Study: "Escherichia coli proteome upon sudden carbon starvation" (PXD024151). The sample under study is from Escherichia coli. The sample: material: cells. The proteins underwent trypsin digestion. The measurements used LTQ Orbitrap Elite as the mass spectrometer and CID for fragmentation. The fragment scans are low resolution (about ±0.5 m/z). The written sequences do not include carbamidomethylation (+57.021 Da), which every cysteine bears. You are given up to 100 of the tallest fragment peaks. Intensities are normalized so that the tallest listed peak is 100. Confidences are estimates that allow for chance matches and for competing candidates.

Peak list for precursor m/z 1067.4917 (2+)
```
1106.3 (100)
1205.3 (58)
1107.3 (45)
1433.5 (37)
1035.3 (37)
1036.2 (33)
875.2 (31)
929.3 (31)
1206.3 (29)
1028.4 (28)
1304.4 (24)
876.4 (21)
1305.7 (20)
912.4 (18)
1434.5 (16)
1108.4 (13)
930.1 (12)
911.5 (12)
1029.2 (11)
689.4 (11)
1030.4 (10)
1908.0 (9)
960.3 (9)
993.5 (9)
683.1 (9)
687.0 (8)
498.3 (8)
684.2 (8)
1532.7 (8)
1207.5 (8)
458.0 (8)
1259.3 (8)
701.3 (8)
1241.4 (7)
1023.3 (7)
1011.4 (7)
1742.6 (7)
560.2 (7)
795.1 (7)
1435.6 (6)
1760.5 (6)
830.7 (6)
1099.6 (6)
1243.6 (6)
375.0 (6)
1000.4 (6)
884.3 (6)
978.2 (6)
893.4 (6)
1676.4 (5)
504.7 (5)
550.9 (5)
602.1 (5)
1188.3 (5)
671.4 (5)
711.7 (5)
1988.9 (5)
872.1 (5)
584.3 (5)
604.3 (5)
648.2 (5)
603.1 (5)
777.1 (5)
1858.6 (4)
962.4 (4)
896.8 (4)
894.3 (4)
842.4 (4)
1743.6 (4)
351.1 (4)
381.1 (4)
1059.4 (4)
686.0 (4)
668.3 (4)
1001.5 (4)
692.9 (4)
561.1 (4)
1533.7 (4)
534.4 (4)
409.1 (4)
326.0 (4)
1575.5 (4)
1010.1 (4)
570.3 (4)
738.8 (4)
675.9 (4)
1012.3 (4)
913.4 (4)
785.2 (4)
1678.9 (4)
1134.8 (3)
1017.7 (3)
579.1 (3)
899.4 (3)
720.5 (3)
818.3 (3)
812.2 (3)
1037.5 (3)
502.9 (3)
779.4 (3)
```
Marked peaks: {"b3-NH3+": 326.0, "y3+": 375.0, "b4+": 458.0, "y4+": 502.9, "y5+": 560.2, "b6+": 602.1, "b7-H2O+": 683.1, "y6+": 689.4, "b7+": 701.3, "b8-H2O+": 812.2, "y7+": 818.3, "y8+": 875.2, "b9-NH3+": 912.4, "b9-NH3+ M+1": 913.4, "b9+": 929.3, "b9+ M+1": 930.1, "a10+": 1000.4, "b10-NH3+": 1011.4, "b10-NH3+ M+1": 1012.3, "b10+": 1028.4, "b10+ M+1": 1029.2, "y9+": 1035.3, "y10+": 1106.3, "y10+ M+1": 1107.3, "y11-NH3+": 1188.3, "y11+": 1205.3, "y11+ M+1": 1206.3, "b12-H2O+": 1241.4, "b12+": 1259.3, "y12+": 1304.4, "y13+": 1433.5, "y13+ M+1": 1434.5, "y14+": 1532.7, "y14+ M+1": 1533.7, "b17-NH3+": 1742.6, "b17-NH3+ M+1": 1743.6, "b18+": 1858.6}
Leading candidate: NLDDGSVEVVACGEEGQVEK
ID confidence: 99%
Chemical formula: C86H140N24O37S | Error: +7.3 ppm | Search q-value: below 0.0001 | Protein match: Acylphosphatase (yccX, P0AB66) | Location: 38-57 | Taxon: Escherichia coli | Precursor neutral mass: 2132.969 Da